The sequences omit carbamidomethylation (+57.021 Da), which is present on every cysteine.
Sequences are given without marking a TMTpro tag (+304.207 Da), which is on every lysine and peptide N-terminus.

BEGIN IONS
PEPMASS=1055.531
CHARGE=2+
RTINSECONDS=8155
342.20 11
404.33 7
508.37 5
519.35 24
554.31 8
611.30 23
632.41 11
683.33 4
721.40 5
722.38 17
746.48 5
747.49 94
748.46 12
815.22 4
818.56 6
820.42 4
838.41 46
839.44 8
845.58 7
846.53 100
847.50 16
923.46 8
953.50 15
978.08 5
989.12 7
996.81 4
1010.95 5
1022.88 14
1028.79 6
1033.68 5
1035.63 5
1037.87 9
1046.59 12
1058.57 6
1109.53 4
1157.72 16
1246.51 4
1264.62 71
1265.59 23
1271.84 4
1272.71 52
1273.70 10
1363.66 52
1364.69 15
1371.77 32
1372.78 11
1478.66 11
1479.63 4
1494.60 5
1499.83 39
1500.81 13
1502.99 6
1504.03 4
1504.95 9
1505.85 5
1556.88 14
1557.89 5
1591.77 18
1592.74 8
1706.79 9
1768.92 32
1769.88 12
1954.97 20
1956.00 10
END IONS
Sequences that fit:
#1 VDIDVPDVDVQGPDWH, probability 0.99
Modified residues: only the fixed ones
Formula: C88[13C]7H141N21[15N]2O31
Intensity explained: 88%
Cleavages seen: 13 of 15
Protein: Neuroblast differentiation-associated protein AHNAK (AHNAK, Q09666)
Protein's organism: Homo sapiens
Observed mass: 2109.047 Da
Cleavage: one end was not made by the enzyme
Order not fixed by the main ion series: P6-D7, P13-D14
Peak annotations: 342.20 [y2], 554.31 [y4], 611.30 [y5], 838.41 [y7], 953.50 [y8], 1264.62 [y11], 1363.66 [y12], 1478.66 [y13], 1591.77 [y14], 1706.79 [y15], 404.33 [b1], 519.35 [b2], 632.41 [b3], 747.49 [b4], 846.53 [b5], 1058.57 [b7], 1157.72 [b8], 1272.71 [b9], 1371.77 [b10], 1499.83 [b11], 1556.88 [b12], 1768.92 [b14], 1954.97 [b15], 721.40 [y6-H2O], 722.38 [y6-NH3], 820.42 [y7-H2O], 1035.63 [y9-NH3], 1246.51 [y11-H2O], 818.56 [a5], 1046.59 [parent-H2O 2+], 748.46 [b4 isotope], 839.44 [y7 isotope], 847.50 [b5 isotope], 1265.59 [y11 isotope], 1273.70 [b9 isotope], 1364.69 [y12 isotope], 1372.78 [b10 isotope], 1479.63 [y13 isotope], 1500.81 [b11 isotope], 1557.89 [b12 isotope], 1592.74 [y14 isotope], 1769.88 [b14 isotope], 1956.00 [b15 isotope]

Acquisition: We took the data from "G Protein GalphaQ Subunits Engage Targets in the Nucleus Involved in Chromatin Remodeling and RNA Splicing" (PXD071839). Sampled organism(s): Homo sapiens. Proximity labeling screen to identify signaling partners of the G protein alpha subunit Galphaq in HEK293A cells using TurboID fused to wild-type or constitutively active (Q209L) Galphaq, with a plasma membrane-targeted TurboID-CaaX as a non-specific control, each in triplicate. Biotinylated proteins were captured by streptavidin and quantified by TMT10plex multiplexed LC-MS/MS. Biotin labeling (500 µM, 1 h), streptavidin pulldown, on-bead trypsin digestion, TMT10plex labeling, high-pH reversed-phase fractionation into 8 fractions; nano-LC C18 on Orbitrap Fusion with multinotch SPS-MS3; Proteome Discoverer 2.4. Experimental condition: strain: HEK293A; material: cells; extract: streptavidin pulldown of biotinylated proteins; multiplexed conditions: Galphaq(Q209L)-TurboID, Galphaq(wild type)-TurboID, TurboID-CaaX control. The proteins underwent trypsin digestion. Recorded with CID fragmentation (instrument: Orbitrap Fusion). Fragment tolerance: 0.5 m/z.